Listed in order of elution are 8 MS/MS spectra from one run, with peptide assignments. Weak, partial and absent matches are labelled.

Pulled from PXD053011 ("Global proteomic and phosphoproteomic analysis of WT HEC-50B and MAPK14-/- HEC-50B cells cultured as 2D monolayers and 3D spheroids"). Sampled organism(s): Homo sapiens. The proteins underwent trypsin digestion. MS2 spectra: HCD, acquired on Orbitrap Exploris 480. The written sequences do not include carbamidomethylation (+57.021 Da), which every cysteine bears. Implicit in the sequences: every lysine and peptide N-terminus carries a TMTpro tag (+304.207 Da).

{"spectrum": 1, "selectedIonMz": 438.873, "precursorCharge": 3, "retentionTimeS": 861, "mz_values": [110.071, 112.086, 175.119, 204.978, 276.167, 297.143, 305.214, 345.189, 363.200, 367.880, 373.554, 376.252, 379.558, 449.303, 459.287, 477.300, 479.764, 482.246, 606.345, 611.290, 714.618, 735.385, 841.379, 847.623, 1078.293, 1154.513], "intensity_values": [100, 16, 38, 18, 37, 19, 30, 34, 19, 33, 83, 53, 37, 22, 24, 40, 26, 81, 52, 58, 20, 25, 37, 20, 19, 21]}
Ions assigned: y1 +R at 175.119, y2 +T at 276.167, b1 +A at 376.252, b2 +T at 477.300, b3 +E at 606.345, b4 +E at 735.385, y3-H3PO4 at 345.189, y4-H3PO4 at 482.246, y5-H3PO4 at 611.290, y7-H3PO4 at 841.379, b2-H2O at 459.287, a2 at 449.303, H immonium at 110.071, R-NH3 immonium at 112.086, cleaved tag at 305.214
Matches:
1. ATEEHS[+79.9663]TR | very high
Molecular formula: C44[13C]7H85N14[15N]2O22P | Taxon: Homo sapiens

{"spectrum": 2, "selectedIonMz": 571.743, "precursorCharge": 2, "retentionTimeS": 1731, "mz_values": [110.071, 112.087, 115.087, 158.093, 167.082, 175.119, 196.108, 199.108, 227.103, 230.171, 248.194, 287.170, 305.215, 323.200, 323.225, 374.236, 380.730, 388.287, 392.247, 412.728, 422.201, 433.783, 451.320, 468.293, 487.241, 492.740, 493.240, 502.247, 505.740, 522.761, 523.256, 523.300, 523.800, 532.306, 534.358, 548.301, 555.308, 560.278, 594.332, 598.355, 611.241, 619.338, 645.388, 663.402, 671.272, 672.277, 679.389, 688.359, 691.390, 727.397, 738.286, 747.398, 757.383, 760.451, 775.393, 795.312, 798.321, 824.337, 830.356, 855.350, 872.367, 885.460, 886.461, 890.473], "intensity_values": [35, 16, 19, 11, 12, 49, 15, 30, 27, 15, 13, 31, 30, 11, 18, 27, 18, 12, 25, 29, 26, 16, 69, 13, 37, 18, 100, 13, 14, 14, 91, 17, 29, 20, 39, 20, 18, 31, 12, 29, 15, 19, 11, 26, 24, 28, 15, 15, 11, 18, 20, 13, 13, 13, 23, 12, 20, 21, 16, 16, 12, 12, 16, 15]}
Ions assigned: none made
Matches: no reliable match

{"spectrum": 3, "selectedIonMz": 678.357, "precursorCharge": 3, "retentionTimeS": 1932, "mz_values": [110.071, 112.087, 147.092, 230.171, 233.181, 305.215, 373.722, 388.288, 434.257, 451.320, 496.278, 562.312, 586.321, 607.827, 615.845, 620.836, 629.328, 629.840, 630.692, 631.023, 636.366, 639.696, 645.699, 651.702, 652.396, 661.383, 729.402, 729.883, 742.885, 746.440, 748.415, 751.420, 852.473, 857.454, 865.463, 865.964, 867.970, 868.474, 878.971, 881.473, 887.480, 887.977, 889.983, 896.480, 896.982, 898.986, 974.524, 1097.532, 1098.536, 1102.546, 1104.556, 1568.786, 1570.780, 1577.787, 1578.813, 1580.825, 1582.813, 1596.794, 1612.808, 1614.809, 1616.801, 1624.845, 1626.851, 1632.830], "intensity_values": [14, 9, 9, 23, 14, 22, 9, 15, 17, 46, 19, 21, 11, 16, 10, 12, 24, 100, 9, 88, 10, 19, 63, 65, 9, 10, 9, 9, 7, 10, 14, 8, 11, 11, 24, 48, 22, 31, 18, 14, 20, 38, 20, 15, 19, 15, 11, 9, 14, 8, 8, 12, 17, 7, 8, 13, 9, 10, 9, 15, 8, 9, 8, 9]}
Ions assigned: none made
Matches: no reliable match

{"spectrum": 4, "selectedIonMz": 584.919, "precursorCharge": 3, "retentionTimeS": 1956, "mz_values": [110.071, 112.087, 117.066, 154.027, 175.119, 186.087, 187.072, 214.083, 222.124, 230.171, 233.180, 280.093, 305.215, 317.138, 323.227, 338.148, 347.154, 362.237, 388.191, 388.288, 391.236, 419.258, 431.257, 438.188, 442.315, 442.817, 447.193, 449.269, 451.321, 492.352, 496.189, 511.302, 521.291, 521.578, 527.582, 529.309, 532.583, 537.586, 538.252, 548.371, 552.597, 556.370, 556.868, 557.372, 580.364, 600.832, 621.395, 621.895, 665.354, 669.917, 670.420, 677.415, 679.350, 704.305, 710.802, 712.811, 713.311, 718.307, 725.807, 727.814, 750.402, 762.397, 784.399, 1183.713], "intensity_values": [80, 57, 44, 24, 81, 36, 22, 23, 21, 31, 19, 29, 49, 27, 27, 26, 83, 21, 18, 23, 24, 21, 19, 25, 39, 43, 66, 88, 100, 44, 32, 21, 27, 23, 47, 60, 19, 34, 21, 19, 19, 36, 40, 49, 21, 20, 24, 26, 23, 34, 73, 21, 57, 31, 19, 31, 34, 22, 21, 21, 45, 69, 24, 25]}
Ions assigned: none made
Matches: unidentified

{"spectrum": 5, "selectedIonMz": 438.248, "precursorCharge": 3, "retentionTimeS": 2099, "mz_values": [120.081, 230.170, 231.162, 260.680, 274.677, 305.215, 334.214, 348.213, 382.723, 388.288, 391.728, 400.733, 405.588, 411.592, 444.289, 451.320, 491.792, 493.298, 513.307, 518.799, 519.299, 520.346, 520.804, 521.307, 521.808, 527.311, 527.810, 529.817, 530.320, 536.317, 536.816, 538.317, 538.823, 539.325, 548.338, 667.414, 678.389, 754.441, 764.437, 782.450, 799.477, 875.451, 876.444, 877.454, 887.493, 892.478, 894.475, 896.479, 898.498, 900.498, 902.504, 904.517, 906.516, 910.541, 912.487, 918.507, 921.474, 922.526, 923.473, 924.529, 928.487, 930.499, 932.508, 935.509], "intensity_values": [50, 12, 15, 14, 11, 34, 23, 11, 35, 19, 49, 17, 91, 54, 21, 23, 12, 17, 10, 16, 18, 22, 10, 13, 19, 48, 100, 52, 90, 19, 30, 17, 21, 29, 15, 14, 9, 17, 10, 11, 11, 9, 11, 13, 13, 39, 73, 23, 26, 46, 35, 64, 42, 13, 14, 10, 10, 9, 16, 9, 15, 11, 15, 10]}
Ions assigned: none made
Matches: no reliable match

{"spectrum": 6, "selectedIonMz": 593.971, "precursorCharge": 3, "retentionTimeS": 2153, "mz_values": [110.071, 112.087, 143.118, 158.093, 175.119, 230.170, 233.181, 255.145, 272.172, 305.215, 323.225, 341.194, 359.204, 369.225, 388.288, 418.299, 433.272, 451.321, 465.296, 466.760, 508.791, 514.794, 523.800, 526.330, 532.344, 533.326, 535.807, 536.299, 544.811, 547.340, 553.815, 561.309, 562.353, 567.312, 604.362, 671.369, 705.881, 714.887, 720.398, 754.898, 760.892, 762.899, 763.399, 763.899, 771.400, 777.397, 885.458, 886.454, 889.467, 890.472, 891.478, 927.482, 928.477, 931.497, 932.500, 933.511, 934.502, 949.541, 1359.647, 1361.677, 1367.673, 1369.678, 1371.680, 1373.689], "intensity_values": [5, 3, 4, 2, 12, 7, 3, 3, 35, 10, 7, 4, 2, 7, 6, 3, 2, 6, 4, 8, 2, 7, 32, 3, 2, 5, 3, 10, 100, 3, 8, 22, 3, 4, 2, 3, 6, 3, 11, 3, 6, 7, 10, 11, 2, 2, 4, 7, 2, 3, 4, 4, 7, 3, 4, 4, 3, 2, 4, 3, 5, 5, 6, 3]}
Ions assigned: y1 +R at 175.119, y2 +P at 272.172, b1 +L at 418.299, b2 +E at 547.340, b6 2+ at 671.369, y1-NH3 at 158.093, y2-NH3 at 255.145, y3-H3PO4 at 341.194, b7-H3PO4 2+ at 705.881, precursor-H3PO4 3+ at 561.309, R-NH3 immonium at 112.087, cleaved tag at 305.215
Matches:
1. LESCKDS[+79.9663]PR | moderate
2. LES[+79.9663]CKDSPR | very low
The site of the modification is ambiguous.

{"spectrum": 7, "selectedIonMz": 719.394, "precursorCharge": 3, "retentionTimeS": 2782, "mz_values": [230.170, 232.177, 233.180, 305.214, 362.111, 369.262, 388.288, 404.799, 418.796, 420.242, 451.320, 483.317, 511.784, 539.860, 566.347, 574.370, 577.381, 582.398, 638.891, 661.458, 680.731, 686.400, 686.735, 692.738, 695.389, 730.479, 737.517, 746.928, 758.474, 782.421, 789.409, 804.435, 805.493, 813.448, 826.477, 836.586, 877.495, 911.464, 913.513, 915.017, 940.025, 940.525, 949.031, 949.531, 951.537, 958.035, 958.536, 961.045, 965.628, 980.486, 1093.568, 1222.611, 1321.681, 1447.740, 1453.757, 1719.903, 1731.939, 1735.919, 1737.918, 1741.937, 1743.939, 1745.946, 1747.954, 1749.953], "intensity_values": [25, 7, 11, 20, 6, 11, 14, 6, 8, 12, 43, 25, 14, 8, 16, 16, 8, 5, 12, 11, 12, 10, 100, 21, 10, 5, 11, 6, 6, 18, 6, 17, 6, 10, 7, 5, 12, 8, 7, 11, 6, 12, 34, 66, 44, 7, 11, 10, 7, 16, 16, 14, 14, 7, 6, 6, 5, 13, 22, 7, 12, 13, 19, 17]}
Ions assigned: none made
Matches: unassigned

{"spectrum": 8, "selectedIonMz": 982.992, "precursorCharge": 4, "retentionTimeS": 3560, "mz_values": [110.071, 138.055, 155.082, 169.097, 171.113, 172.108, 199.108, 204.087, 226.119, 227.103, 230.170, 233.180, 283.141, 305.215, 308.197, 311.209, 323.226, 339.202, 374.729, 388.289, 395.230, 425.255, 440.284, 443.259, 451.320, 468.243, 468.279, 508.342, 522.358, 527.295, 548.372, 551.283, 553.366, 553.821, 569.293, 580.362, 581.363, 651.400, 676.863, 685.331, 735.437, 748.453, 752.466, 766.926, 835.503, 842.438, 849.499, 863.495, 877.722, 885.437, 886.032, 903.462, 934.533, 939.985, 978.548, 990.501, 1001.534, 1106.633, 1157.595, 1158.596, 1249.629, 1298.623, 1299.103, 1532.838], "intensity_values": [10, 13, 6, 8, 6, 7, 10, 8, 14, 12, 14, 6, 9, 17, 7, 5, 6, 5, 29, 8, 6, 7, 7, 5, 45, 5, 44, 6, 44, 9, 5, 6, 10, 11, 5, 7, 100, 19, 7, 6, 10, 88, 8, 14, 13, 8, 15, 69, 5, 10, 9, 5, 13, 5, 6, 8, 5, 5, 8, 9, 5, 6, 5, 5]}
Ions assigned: none made
Matches: unknown